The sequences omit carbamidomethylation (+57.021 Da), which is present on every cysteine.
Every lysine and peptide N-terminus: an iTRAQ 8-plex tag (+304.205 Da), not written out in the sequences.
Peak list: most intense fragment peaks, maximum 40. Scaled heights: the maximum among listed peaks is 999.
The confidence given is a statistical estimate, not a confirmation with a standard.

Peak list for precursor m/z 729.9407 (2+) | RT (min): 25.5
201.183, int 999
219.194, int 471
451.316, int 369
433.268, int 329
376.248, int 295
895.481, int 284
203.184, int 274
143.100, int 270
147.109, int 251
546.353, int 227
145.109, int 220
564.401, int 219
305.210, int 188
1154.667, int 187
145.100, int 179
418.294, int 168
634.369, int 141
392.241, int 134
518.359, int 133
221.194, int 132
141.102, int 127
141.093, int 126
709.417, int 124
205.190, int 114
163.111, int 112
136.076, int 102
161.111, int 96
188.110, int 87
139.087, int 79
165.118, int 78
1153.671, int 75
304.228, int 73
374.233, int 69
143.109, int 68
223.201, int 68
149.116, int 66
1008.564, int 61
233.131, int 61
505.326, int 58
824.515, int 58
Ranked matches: {"AGIYADIK": "99%"}
Precursor error: -2.4 ppm
Explained intensity: 33%
Cleavages seen: 6 of 7
Organism: Microcystis aeruginosa
Precursor neutral mass: 1457.867 Da
Fragment matches: 136.076 Y immonium, 305.210 tag ion, 376.248 b1, 433.268 b2, 451.316 y1, 518.359 a3, 546.353 b3, 564.401 y2, 709.417 b4, 895.481 b6, 1008.564 b7

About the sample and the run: The sample comes from Microcystis aeruginosa. The sample: strain: FACHB-905; material: cells; medium: BG-11 with varied phosphorus; time: 7 days; mixed conditions: phosphorus 5.4 mg/L (2 replicates), 0.054 mg/L (3 replicates), 0 mg/L (3 replicates); fraction: SCX fraction 7. Digested with trypsin. For these measurements the instrument was Q Exactive HF and fragmentation was done by HCD.